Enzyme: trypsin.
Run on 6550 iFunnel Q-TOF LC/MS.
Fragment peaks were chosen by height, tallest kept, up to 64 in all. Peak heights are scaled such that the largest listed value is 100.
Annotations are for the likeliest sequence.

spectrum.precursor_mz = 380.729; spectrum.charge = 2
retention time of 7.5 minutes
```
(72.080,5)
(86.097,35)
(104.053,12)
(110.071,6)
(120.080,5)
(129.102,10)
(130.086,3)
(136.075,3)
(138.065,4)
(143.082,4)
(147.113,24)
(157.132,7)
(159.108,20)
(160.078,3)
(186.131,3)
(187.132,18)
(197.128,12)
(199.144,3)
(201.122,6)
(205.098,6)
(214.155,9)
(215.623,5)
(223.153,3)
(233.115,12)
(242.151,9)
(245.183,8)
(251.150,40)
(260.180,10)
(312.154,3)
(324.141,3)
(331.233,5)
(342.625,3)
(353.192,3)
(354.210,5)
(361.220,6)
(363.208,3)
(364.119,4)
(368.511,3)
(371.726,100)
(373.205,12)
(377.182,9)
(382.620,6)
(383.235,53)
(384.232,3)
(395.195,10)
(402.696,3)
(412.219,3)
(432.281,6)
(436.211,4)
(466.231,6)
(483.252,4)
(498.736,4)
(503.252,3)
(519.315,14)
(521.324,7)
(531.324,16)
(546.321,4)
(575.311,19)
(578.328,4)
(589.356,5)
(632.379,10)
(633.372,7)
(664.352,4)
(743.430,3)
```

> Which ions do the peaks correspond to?
- y1, 147.113
- y3, 331.233
- y4, 432.281
- y5, 519.315
- b2, 242.151
- y1-H2O, 129.102
- y1-NH3, 130.086
- b3-NH3, 312.154
- b4-H2O, 412.219
- b5-H2O, 483.252
- a2, 214.155
- precursor-H2O^2, 371.726
- internal-LSTA, 373.205
- imm. L/I, 86.097

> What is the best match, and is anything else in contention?
* QLSTAIK: 95%